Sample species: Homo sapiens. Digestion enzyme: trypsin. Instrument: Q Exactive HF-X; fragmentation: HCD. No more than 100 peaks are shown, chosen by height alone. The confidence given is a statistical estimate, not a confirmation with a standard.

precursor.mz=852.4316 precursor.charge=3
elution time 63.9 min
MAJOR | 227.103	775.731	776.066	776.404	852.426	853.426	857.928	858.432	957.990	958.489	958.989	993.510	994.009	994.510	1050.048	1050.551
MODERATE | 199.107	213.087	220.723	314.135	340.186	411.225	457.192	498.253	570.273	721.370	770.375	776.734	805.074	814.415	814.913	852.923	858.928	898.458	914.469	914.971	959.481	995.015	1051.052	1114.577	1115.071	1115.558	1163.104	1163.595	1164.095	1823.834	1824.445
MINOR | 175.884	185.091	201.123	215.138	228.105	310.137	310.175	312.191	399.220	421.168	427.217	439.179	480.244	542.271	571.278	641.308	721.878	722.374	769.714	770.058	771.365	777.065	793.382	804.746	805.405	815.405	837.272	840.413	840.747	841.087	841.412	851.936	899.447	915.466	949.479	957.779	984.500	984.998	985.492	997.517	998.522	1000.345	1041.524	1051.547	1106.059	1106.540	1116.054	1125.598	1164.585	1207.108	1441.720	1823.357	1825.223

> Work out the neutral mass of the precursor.
That works out to 2554.273 Da: (m/z − 1.00728) × 3.

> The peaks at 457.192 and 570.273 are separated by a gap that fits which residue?
The gap amounts to 113.081; the matching residue is leucine or isoleucine (L/I) at residue mass 113.084.

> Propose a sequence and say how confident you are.
[Acetyl]-TSPEIASLSWGQMKVKGSNTTYK
Certainty: secure, 99%

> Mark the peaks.
y2+ = 310.175; y3+ = 411.225; y7+ = 770.375; y8+ = 898.458; y9+ = 997.517; y10+ = 1125.598; y13+ = 1441.720; y13++ = 721.370; y14++ = 814.415; y15++ = 857.928; y16++ = 914.469; y17++ = 957.990; y18++ = 993.510; y19++ = 1050.048; y20++ = 1114.577; y21++ = 1163.104; y21+++ = 775.731; y22+++ = 804.746; b4+ = 457.192; b5+ = 570.273; b6+ = 641.308; y17-NH3++ = 949.479; y18-H2O++ = 984.500; y18-NH3++ = 984.998; y19-NH3++ = 1041.524; y20-NH3++ = 1106.059; b2-H2O+ = 213.087; b3-H2O+ = 310.137; b4-H2O+ = 439.179; b14-NH3++ = 771.365; p+++ = 852.426; SP internal = 185.091; PE-CO internal = 199.107; SL internal = 201.123; PE internal = 227.103; SPE internal = 314.135; PEI internal = 340.186; SPEI internal = 427.217; PEIAS internal = 498.253; PE internal M+1 = 228.105; b5+ M+1 = 571.278; y13++ M+1 = 721.878; y13++ M+2 = 722.374; y21+++ M+1 = 776.066; y21+++ M+2 = 776.404; y21+++ M+3 = 776.734; y22+++ M+1 = 805.074; y22+++ M+2 = 805.405; y14++ M+1 = 814.913; y15++ M+1 = 858.432; y15++ M+2 = 858.928; y16++ M+1 = 914.971; y16++ M+2 = 915.466; y17++ M+1 = 958.489; y17++ M+2 = 958.989; y18-NH3++ M+1 = 985.492; y18++ M+1 = 994.009; y18++ M+2 = 994.510; y18++ M+3 = 995.015; y9+ M+1 = 998.522; y19++ M+1 = 1050.551; y19++ M+2 = 1051.052; y19++ M+3 = 1051.547; y20++ M+1 = 1115.071